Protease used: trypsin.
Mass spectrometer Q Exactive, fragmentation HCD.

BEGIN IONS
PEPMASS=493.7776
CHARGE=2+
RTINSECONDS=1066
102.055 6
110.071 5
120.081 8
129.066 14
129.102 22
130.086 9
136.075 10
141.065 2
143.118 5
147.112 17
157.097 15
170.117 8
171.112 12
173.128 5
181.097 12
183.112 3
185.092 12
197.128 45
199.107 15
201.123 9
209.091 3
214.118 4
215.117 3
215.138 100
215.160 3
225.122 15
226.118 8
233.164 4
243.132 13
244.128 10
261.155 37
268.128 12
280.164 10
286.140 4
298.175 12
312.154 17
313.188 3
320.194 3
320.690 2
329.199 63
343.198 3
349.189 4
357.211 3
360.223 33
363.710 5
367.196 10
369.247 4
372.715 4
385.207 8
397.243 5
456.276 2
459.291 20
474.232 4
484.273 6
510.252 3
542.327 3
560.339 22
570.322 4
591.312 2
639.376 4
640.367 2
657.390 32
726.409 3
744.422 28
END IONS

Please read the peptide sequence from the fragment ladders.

The precursor ion at m/z 493.7776 carries charge 2+, so its neutral mass is 985.541 Da.

From the C-terminus, the y series, with water plus one proton (19.018) as its origin:
y1 147.112: +128.094 = K
y2 261.155: +114.043 = N
y3 360.223: +99.068 = V
y4 459.291: +99.068 = V
y5 560.339: +101.048 = T
y6 657.390: +97.051 = P
y7 744.422: +87.032 = S
Subtract the last y ion from the whole peptide (MH+): 242.13 = possibly E + L/I, or K + N (order not shown)

So far the sequence reads [242.13]SPTVVNK, with masses in place of the unread parts.

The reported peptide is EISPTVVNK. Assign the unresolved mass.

EI accounts for the 242.13 gap (calc. 242.127).
Peptide mass: 985.544 Da (calculated).

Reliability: confident, 99%
Labelled peaks:
  215.138 a(2)+
  329.199 y(6)++
  261.155 y(2)+
  360.223 y(3)+
  657.390 y(6)+
  744.422 y(7)+
  560.339 y(5)+
  129.102 y(1)-H2O+
  459.291 y(4)+
  312.154 b(3)-H2O+
  147.112 y(1)+
  157.097 int(SP-CO)
  199.107 int(PT)
  225.122 b(2)-H2O+
  243.132 b(2)+
  171.112 int(PT-CO)
  185.092 int(SP)
  298.175 int(ISP)
  268.128 int(SPT-H2O)
  181.097 int(PT-H2O)
  280.164 int(ISP-H2O)
  244.128 y(2)-NH3+
  130.086 y(1)-NH3+
  201.123 int(IS)
  385.207 int(SPTV)
  102.055 a(1)+
  397.243 int(PTVV)
  173.128 int(IS-CO)
  363.710 y(7)-H2O++
  372.715 y(7)++
  286.140 int(SPT)
  214.118 int(VN)
  639.376 y(6)-H2O+
  343.198 y(3)-NH3+
  183.112 int(IS-H2O)
  542.327 y(5)-H2O+
  313.188 int(VVN)
  320.194 y(6)-H2O++
  510.252 b(5)-H2O+
  640.367 y(6)-NH3+
  320.690 y(6)-NH3++